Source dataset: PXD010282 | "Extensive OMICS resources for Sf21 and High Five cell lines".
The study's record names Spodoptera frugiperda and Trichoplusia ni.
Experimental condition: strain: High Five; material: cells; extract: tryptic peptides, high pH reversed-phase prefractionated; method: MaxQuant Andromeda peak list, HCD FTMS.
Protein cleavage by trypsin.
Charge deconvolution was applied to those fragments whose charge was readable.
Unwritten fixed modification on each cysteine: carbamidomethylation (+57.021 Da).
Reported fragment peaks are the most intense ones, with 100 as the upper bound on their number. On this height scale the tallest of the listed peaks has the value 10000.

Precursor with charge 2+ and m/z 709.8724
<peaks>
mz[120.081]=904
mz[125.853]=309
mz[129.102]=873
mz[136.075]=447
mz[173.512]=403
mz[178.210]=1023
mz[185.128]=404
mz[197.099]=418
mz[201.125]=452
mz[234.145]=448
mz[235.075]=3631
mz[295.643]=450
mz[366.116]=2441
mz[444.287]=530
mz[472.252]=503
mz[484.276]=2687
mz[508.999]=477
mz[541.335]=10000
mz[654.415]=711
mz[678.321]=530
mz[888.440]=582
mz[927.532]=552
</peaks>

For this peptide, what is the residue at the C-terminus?
Lysine [K].

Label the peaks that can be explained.
234.145  y2
444.287  y4
541.335  y5
654.415  y6
235.075  b2
366.116  b3
129.102  y1-H2O
201.125  int. LS

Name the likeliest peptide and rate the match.
SM[Oxidation]MVNSVIPPLSK
Match confidence: 0.95

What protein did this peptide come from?
Nucleoporin Nup43 (LOC113496447, A0A7E5VT44, Trichoplusia ni), residues 305 to 317.

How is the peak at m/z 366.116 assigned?
m/z 366.116: b3, the first 3 residues (SMM), charge 1+.